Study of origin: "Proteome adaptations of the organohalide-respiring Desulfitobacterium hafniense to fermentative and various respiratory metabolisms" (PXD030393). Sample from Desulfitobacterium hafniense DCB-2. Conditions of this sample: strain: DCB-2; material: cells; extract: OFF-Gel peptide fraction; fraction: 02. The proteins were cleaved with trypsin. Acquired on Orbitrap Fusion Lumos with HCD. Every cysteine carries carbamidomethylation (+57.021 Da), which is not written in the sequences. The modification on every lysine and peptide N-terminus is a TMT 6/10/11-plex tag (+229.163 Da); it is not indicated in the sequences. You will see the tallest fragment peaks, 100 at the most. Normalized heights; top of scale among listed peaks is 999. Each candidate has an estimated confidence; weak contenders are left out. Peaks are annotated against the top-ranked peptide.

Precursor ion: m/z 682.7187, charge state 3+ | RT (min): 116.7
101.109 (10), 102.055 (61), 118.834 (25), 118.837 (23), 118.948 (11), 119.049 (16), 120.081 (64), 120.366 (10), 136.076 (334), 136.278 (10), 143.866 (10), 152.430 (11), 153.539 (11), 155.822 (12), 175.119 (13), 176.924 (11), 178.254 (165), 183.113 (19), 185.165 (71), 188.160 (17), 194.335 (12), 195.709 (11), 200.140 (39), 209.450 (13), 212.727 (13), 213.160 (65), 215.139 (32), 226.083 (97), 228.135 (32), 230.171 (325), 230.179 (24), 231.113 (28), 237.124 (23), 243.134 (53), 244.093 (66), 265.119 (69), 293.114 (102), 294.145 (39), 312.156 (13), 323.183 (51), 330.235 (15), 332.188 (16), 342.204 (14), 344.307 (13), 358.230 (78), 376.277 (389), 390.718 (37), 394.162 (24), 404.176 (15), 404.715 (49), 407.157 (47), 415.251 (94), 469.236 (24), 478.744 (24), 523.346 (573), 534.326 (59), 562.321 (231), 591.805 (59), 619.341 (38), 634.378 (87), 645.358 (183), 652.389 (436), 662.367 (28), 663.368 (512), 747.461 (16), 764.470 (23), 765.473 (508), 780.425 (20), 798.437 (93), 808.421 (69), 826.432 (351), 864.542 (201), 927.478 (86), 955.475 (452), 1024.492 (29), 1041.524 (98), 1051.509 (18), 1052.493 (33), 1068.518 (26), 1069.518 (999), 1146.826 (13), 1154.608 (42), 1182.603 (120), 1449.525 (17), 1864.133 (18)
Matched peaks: {"imm. E": 102.055, "imm. F": 120.081, "imm. Y": 136.076, "internal IV-CO": 185.165, "internal NI-CO": 200.140, "internal IV": 213.160, "internal LE-CO": 215.139, "internal EN-H2O": 226.083, "internal NI": 228.135, "intact tag": 230.171, "internal TY-CO": 237.124, "internal LE": 243.134, "internal EN": 244.093, "internal TY": 265.119, "internal YE": 293.114, "a_1+": 330.235, "internal VLE": 342.204, "b_1+": 358.230, "y_1+": 376.277, "internal TYE": 394.162, "internal YEN": 407.157, "b_2+": 415.251, "y_2+": 523.346, "a_3+": 534.326, "b_3+": 562.321, "y_3-H2O+": 634.378, "b_4-H2O+": 645.358, "y_3+": 652.389, "b_4+": 663.368, "y_4-H2O+": 747.461, "y_4+": 765.473, "a_5+": 798.437, "b_5-H2O+": 808.421, "b_5+": 826.432, "y_5+": 864.542, "a_6+": 927.478, "b_6+": 955.475, "a_7+": 1041.524, "b_7-H2O+": 1051.509, "b_7-NH3+": 1052.493, "b_7+": 1069.518, "a_8+": 1154.608, "b_8+": 1182.603}
Proposed sequence: QGFTYENIVLEFK
Probability correct: 0.99
Modifications: only the fixed ones; Formula: C91[13C]8H150N18[15N]2O26; Calculated mass: 2045.1239 Da; Matched intensity: 88%; Backbone bonds with an ion: 12 of 12; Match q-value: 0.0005; Species: Desulfitobacterium hafniense; Stretches of unproven order: none